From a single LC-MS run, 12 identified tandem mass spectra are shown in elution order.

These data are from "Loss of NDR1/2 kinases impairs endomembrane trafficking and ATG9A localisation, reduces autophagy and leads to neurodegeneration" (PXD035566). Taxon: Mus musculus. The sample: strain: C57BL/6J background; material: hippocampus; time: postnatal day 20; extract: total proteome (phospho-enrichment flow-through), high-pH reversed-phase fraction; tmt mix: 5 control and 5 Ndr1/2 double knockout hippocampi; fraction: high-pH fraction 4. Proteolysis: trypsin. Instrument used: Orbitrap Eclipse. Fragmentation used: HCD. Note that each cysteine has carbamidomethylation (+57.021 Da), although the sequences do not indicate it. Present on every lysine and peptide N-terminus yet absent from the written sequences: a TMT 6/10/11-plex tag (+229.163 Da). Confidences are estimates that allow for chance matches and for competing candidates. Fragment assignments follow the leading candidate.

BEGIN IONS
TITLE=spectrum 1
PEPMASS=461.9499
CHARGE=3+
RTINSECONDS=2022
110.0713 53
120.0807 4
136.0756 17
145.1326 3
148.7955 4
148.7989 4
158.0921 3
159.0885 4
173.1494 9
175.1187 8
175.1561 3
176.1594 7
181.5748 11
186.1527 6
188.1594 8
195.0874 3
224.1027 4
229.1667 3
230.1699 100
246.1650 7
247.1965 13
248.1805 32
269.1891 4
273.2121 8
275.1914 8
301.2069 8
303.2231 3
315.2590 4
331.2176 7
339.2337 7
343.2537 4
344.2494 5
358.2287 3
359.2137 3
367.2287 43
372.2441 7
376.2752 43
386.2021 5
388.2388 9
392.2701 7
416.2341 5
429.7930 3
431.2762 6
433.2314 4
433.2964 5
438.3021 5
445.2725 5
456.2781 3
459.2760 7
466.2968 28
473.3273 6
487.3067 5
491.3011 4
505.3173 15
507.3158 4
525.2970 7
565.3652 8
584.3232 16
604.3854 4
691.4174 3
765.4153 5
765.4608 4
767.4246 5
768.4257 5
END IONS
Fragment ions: y1+ +K (376.2752) | y2+ +E (505.3173) | y3+ +V (604.3854) | y4+ +S (691.4174) | b1+ +H (367.2287) | b2+ +V (466.2968) | b3+ +V (565.3652) | y2-H2O+ (487.3067) | a1+ (339.2337) | a2+ (438.3021) | precursor-NH3+++ (456.2781) | H immonium (110.0713) | cleaved tag (230.1699)
ID: HVVQSVEK, high
Molecular formula: C56[13C]8H108N14[15N]2O17 | Calculated mass: 1382.8287 Da | Mass error: -0.6 ppm | Organism: Mus musculus

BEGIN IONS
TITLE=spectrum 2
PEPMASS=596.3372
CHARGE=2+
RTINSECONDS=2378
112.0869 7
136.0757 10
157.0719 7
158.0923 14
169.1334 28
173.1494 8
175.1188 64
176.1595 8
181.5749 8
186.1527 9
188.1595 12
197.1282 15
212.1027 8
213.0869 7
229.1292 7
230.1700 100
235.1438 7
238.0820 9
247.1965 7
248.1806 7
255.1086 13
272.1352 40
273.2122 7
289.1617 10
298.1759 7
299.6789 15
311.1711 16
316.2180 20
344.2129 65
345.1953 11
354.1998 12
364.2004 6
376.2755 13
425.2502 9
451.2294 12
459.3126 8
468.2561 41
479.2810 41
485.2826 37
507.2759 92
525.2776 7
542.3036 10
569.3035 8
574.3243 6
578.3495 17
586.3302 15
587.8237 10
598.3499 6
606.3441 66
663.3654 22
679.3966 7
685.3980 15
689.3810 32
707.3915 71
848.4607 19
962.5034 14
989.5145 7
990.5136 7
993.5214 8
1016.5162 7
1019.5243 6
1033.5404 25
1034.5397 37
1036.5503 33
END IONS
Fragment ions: y1+ +R (175.1188) | y2+ +N (289.1617) | y4+ +PV (485.2826) | y5+ +T (586.3302) | y6+ +V (685.3980) | y7+ +Y (848.4607) | b1+ +N (344.2129) | b2+ +Y (507.2759) | b3+ +V (606.3441) | b4+ +T (707.3915) | y1-NH3+ (158.0923) | y2-NH3+ (272.1352) | y4-NH3+ (468.2561) | y5-NH3+ (569.3035) | b4-H2O+ (689.3810) | a1+ (316.2180) | a2+ (479.2810) | a3+ (578.3495) | a4+ (679.3966) | precursor-NH3++ (587.8237) | internal PV-CO (169.1334) | internal PV (197.1282) | internal VTP (298.1759) | internal PVN (311.1711) | R-NH3 immonium (112.0869) | Y immonium (136.0757) | cleaved tag (230.1700)
ID: NYVTPVNR, high
Molecular formula: C50[13C]4H87N14[15N]O15 | Calculated mass: 1190.6611 Da | Mass error: -1.0 ppm | Organism: Mus musculus

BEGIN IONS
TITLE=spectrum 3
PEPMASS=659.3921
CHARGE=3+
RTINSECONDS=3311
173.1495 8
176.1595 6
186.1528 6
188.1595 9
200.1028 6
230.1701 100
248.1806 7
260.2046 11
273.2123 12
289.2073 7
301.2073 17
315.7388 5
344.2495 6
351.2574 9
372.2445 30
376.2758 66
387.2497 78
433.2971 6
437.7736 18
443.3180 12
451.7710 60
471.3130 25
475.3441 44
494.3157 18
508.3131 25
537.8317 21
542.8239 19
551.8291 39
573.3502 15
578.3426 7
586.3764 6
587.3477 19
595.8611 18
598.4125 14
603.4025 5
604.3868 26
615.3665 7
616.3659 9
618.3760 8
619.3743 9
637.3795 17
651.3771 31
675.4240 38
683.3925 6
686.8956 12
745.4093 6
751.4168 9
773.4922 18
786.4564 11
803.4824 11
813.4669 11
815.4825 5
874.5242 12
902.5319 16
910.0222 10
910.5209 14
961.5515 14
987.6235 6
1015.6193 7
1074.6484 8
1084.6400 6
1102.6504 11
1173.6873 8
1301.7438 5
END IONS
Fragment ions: y1+ +K (376.2758) | y2+ +V (475.3441) | y3+ +E (604.3868) | y4+ +A (675.4240) | y5+ +Q (803.4824) | y6+ +A (874.5242) | y7+ +S (961.5515) | b1+ +A (301.2073) | b3+ +KD (773.4922) | b3++ (387.2497) | b4+ +E (902.5319) | b4++ (451.7710) | b5+ +L (1015.6193) | b5++ (508.3131) | b6+ +S (1102.6504) | b6++ (551.8291) | b7+ +A (1173.6873) | b7++ (587.3477) | b8+ +Q (1301.7438) | b8++ (651.3771) | b9++ +A (686.8956) | b10++ +E (751.4168) | y3-H2O+ (586.3764) | y5-NH3+ (786.4564) | b6-H2O+ (1084.6400) | b6-H2O++ (542.8239) | b7-H2O++ (578.3426) | a1+ (273.2123) | a5+ (987.6235) | internal AQ (200.1028) | cleaved tag (230.1701)
ID: AKDELSAQAEVK, high
Molecular formula: C78[13C]12H153N18[15N]3O27 | Calculated mass: 1975.1558 Da | Mass error: -0.7 ppm | Organism: Mus musculus

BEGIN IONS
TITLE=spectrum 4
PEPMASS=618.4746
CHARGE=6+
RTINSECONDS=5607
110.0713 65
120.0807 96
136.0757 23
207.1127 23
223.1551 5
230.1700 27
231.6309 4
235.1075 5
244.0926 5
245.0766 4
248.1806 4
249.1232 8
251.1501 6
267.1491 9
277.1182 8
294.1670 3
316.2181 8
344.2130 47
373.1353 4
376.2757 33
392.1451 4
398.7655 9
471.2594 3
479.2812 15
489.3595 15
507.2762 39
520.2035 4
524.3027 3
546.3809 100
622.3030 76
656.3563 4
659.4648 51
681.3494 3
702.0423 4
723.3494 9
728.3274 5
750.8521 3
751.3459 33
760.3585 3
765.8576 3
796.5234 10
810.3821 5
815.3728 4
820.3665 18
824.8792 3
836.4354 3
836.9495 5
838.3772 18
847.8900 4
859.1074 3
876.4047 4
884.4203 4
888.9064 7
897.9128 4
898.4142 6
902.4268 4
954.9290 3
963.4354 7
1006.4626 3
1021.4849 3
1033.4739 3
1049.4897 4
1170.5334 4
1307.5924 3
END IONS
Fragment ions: y1+ +K (376.2757) | y2+ +L (489.3595) | y3+ +G (546.3809) | y4+ +L (659.4648) | y5+ +H (796.5234) | y5++ (398.7655) | y13++ (836.9495) | b1+ +N (344.2130) | b2+ +Y (507.2762) | b3+ +D (622.3030) | b4+ +E (751.3459) | b5+ +S (838.3772) | b5-H2O+ (820.3665) | a1+ (316.2181) | a2+ (479.2812) | a4+ (723.3494) | a5+ (810.3821) | internal SF-CO (207.1127) | internal HL-CO (223.1551) | internal SF (235.1075) | internal DQ (244.0926) | internal DE (245.0766) | internal FE-CO (249.1232) | internal HL (251.1501) | internal FE (277.1182) | internal HR (294.1670) | internal EDQ (373.1353) | internal FED (392.1451) | internal FEDQ (520.2035) | H immonium (110.0713) | F immonium (120.0807) | Y immonium (136.0757) | cleaved tag (230.1700)
ID: NYDESFFEDQVHHRPPASEYTMHLGLK, fairly high
Molecular formula: C161[13C]8H247N41[15N]2O49S | Calculated mass: 3704.8088 Da | Mass error: -1.3 ppm | Organism: Mus musculus

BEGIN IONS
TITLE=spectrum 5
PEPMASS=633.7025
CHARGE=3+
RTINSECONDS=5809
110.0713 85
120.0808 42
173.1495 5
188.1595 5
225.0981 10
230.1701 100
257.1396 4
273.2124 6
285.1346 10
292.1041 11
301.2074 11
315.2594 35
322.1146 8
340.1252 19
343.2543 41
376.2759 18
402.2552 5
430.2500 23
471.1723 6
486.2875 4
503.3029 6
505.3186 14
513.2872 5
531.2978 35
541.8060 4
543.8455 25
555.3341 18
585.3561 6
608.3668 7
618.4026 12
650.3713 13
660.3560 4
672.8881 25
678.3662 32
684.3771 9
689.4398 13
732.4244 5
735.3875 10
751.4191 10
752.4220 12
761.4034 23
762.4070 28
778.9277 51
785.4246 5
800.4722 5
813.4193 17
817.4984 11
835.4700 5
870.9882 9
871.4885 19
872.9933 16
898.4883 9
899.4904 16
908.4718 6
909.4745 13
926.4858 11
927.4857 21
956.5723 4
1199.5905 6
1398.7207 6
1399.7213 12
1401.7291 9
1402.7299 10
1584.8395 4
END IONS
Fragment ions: y1+ +K (376.2759) | y2+ +E (505.3186) | y3+ +L (618.4026) | y4+ +A (689.4398) | y5+ +Q (817.4984) | y7++ +LR (543.8455) | y8++ +E (608.3668) | y9++ +E (672.8881) | y11++ +PD (778.9277) | b1+ +I (343.2543) | b3+ +PD (555.3341) | b4+ +E (684.3771) | b5+ +E (813.4193) | b7++ +LR (541.8060) | y5-NH3+ (800.4722) | y6-NH3+ (956.5723) | a1+ (315.2594) | a5+ (785.4246) | internal PDEE (471.1723) | cleaved tag (230.1701)
ID: IPDEELRQALEK, high
Molecular formula: C78[13C]8H145N19[15N]2O26 | Calculated mass: 1898.0879 Da | Mass error: -1.2 ppm

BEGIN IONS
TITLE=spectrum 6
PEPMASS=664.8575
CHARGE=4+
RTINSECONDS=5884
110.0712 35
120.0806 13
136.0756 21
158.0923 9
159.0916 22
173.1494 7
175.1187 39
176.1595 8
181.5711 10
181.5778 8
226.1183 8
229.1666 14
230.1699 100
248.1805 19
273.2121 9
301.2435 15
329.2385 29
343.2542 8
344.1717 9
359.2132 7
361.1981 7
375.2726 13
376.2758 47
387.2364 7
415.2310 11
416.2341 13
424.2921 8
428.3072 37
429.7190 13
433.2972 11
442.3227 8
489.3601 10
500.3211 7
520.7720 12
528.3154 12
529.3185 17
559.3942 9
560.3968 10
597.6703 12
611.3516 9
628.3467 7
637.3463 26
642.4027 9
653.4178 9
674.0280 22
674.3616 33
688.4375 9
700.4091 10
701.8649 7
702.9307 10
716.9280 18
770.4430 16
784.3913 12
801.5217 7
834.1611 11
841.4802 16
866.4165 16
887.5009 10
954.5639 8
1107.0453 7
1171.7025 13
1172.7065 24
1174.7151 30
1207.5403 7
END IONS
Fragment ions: y1+ +R (175.1187) | y2+ +W (361.1981) | y4+ +YL (637.3463) | y6+ +ND (866.4165) | y9+ +PED (1207.5403) | b1+ +V (329.2385) | b2+ +V (428.3072) | b4+ +PQ (653.4178) | b13+++ (597.6703) | b15+++ +ND (674.0280) | y1-NH3+ (158.0923) | y2-NH3+ (344.1717) | b10-NH3++ (716.9280) | a1+ (301.2435) | Y immonium (136.0756) | W immonium (159.0916) | cleaved tag (230.1699) | b15+++ 13C (674.3616)
ID: VVPQIRIEREPEDNDYLWR, fairly high
Molecular formula: C116[13C]4H187N32[15N]O35 | Calculated mass: 2655.3972 Da | Mass error: +1.4 ppm | Organism: Mus musculus

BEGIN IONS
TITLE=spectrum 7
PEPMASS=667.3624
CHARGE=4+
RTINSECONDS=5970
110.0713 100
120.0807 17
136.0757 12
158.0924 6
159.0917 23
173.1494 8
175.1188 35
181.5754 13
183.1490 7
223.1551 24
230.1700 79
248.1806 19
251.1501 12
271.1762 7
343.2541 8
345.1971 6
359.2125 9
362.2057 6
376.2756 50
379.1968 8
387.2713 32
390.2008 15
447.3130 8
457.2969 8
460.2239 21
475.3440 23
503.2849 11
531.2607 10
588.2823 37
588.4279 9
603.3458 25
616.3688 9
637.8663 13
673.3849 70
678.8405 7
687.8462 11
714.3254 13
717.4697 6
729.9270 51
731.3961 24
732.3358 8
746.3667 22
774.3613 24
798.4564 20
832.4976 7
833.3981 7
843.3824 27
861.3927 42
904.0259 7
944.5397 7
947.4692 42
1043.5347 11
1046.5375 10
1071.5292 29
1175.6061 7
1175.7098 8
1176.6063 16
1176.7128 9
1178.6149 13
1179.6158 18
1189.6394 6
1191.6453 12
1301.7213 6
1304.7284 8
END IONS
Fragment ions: y1+ +K (376.2756) | y2+ +V (475.3440) | y3+ +I (588.4279) | y4+ +E (717.4697) | y5+ +D (832.4976) | y10++ (637.8663) | y11++ +A (673.3849) | y12++ +I (729.9270) | y13++ +H (798.4564) | b1+ +D (345.1971) | b2+ +D (460.2239) | b3+ +A (531.2607) | b4+ +G (588.2823) | b5+ +W (774.3613) | b6+ +S (861.3927) | b8+ +PL (1071.5292) | b6-H2O+ (843.3824) | a5+ (746.3667) | a6+ (833.3981) | a8+ (1043.5347) | internal LH-CO (223.1551) | internal LH (251.1501) | H immonium (110.0713) | W immonium (159.0917) | cleaved tag (230.1700)
ID: DDAGWSPLHIAASAGRDEIVK, high
Molecular formula: C112[13C]8H190N30[15N]2O36 | Calculated mass: 2665.4230 Da | Mass error: -0.9 ppm | Organism: Mus musculus

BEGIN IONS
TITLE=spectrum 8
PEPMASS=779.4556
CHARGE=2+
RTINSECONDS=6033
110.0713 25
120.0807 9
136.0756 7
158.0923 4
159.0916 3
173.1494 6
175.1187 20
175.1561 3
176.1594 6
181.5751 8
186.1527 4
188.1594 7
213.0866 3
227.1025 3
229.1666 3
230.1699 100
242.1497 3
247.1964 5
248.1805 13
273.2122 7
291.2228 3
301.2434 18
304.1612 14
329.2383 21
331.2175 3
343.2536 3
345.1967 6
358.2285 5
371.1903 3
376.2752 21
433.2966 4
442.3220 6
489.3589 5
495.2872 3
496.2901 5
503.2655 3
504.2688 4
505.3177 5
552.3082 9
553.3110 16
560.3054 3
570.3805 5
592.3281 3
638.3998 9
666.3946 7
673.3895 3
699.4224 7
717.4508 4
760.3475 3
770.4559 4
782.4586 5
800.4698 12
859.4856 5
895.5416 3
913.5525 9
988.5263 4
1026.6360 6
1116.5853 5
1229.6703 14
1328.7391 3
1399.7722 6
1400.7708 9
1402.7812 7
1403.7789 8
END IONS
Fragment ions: y1+ +R (175.1187) | y2+ +E (304.1612) | y7+ (859.4856) | y8+ +E (988.5263) | y9+ +Q (1116.5853) | y10+ +L (1229.6703) | b1+ +V (329.2383) | b2+ +L (442.3220) | b3+ +Q (570.3805) | b4+ +E (699.4224) | b5+ +T (800.4698) | b6+ +I (913.5525) | b7+ +L (1026.6360) | y1-NH3+ (158.0923) | b5-H2O+ (782.4586) | b6-H2O+ (895.5416) | a1+ (301.2434) | precursor-H2O++ (770.4559) | internal LQE (371.1903) | cleaved tag (230.1699)
ID: VLQETILVEER, high
Molecular formula: C66[13C]4H121N16[15N]O22 | Calculated mass: 1556.8977 Da | Mass error: -0.7 ppm | Organism: Mus musculus

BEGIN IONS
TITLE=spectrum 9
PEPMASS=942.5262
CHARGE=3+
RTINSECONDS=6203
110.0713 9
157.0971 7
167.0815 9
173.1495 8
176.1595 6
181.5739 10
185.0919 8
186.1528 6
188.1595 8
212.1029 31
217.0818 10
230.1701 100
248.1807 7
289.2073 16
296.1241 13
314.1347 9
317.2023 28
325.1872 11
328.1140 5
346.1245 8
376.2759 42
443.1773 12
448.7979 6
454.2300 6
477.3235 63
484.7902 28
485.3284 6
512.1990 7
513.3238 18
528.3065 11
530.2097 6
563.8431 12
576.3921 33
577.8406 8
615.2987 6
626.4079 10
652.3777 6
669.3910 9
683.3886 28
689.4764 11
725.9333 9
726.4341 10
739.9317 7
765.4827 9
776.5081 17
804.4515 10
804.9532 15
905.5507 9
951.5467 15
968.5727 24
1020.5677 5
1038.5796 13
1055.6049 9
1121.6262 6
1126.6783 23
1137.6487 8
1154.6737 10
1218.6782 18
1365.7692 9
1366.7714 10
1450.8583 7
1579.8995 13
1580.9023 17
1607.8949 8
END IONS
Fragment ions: y1+ +K (376.2759) | y2+ +T (477.3235) | y3+ +V (576.3921) | y4+ +L (689.4764) | y5+ +S (776.5081) | y6+ +E (905.5507) | y8+ +SE (1121.6262) | y9+ +P (1218.6782) | b1+ +S (317.2023) | b3+ +PV (513.3238) | b4+ +L (626.4079) | b7+ +RAD (968.5727) | b7++ (484.7902) | b8+ +S (1055.6049) | b8++ (528.3065) | b9+ +V (1154.6737) | b9++ (577.8406) | b11+ +PN (1365.7692) | b11++ (683.3886) | b12++ +L (739.9317) | b13+ +E (1607.8949) | b13++ (804.4515) | b5-NH3+ (765.4827) | b7-NH3+ (951.5467) | b8-NH3+ (1038.5796) | b9-NH3+ (1137.6487) | a1+ (289.2073) | a3+ (485.3284) | a9+ (1126.6783) | a13+ (1579.8995) | internal PS-CO (157.0971) | internal PS-H2O (167.0815) | internal PS (185.0919) | internal PN (212.1029) | internal SE (217.0818) | internal EPS-H2O (296.1241) | internal EPS (314.1347) | internal PNL (325.1872) | internal SEE-H2O (328.1140) | internal SEE (346.1245) | internal EPSE (443.1773) | internal PNLE (454.2300) | internal PSEES (530.2097) | internal PVLRAD (652.3777) | cleaved tag (230.1701) | b13++ 13C (804.9532) | b11+ 13C (1366.7714) | a13+ 13C (1580.9023)
ID: SPVLRADSVPNLEPSEESLVTK, high
Molecular formula: C118[13C]8H211N29[15N]2O41 | Calculated mass: 2824.5588 Da | Mass error: -0.7 ppm | Organism: Mus musculus

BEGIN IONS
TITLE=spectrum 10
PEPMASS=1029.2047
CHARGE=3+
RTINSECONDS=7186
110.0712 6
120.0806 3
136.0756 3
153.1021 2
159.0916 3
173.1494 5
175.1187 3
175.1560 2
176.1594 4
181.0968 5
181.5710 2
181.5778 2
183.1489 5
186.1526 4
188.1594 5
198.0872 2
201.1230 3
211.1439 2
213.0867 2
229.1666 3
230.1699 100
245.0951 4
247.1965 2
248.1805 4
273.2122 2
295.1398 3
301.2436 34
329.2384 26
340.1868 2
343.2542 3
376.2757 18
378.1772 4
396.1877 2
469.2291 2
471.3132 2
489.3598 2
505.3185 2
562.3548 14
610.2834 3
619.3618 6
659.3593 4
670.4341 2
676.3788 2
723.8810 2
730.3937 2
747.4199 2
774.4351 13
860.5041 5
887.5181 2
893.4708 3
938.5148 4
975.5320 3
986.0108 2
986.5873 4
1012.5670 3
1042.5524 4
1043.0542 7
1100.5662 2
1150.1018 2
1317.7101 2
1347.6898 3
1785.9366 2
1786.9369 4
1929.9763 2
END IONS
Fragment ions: y1+ +K (376.2757) | y2+ +E (505.3185) | y4+ +GG (619.3618) | y5+ +Q (747.4199) | y6+ +L (860.5041) | y7+ +D (975.5320) | y9+ +WR (1317.7101) | y9++ (659.3593) | y10++ +E (723.8810) | y13+ +PIE (1785.9366) | y13++ (893.4708) | y15++ +GQ (986.0108) | y16++ +L (1042.5524) | b1+ +V (329.2384) | y5-NH3+ (730.3937) | b7-CH4SO+ (938.5148) | a1+ (301.2436) | internal PIE (340.1868) | internal PIEE (469.2291) | W immonium (159.0916) | cleaved tag (230.1699) | y16++ 13C (1043.0542) | y13+ 13C (1786.9369)
ID: VPM(ox)NTVDLGQPIEEWRDLQGGEK, high
Molecular formula: C129[13C]8H219N33[15N]2O43S | Calculated mass: 3084.5956 Da | Mass error: -1.1 ppm

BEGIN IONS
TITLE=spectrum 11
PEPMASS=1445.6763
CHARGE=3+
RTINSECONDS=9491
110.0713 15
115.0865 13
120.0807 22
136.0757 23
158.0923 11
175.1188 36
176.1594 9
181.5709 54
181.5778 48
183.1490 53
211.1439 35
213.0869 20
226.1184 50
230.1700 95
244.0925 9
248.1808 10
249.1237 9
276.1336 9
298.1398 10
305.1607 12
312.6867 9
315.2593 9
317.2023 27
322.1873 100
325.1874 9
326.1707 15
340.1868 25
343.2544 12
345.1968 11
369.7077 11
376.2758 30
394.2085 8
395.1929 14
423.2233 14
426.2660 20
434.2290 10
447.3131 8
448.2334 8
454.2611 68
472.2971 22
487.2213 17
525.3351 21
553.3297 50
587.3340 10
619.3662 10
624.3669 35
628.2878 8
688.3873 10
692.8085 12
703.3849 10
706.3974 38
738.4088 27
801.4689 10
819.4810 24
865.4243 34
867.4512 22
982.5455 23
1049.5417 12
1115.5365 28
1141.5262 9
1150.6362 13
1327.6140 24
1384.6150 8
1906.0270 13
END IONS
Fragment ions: y1+ +R (175.1188) | y2+ +F (322.1873) | y9+ (1115.5365) | y11+ +PD (1327.6140) | b1+ +S (317.2023) | b2+ +H (454.2611) | b3+ +V (553.3297) | b4+ +A (624.3669) | b4++ (312.6867) | b5+ +N (738.4088) | b5++ (369.7077) | b6+ +E (867.4512) | b6++ (434.2290) | b8+ +CN (1141.5262) | b9++ +N (628.2878) | b10+ +E (1384.6150) | b10++ (692.8085) | y1-NH3+ (158.0923) | y2-NH3+ (305.1607) | a2+ (426.2660) | a3+ (525.3351) | internal PL-CO (183.1490) | internal PL (211.1439) | internal PD (213.0869) | internal NE (244.0925) | internal TF (249.1237) | internal QF (276.1336) | internal LPD (326.1707) | internal PLE (340.1868) | internal PLEM(ox) (487.2213) | H immonium (110.0713) | F immonium (120.0807) | Y immonium (136.0757) | cleaved tag (230.1700)
ID: SHVANECNNEQFPLEM(ox)PIYTFQLPDLSVYSEDFR, fairly high
Molecular formula: C190[13C]4H285N46[15N]O62S2 | Calculated mass: 4334.0139 Da | Mass error: -1.6 ppm | Organism: Mus musculus

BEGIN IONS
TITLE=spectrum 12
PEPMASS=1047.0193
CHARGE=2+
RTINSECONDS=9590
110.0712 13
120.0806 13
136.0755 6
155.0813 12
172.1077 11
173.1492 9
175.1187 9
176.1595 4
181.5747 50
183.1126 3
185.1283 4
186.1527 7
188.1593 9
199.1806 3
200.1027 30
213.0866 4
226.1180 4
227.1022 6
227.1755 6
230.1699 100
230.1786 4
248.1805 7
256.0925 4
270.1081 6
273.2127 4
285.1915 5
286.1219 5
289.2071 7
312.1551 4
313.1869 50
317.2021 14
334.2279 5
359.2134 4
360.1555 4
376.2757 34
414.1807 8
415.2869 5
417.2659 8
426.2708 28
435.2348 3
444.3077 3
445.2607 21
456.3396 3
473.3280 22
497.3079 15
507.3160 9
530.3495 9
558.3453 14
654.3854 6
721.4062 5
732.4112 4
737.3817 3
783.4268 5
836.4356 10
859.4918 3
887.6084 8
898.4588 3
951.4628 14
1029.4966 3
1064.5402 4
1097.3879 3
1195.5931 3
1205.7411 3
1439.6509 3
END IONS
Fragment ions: y1+ +K (376.2757) | y2+ +M (507.3160) | y3+ +F (654.3854) | y4+ +E (783.4268) | y5+ +D (898.4588) | y6+ +M (1029.4966) | b1+ +S (317.2021) | b2+ +Q (445.2607) | b3+ +L (558.3453) | b4+ +Y (721.4062) | b5+ +D (836.4356) | b6+ +D (951.4628) | b7+ +L (1064.5402) | b8+ +M (1195.5931) | b10+ +DE (1439.6509) | a1+ (289.2071) | a2+ (417.2659) | a3+ (530.3495) | F immonium (120.0806) | Y immonium (136.0755) | cleaved tag (230.1699)
ID: SQLYDDLMDEFMK, high
Molecular formula: C87[13C]8H147N17[15N]2O29S2 | Calculated mass: 2092.0263 Da | Mass error: -1.1 ppm | Organism: Mus musculus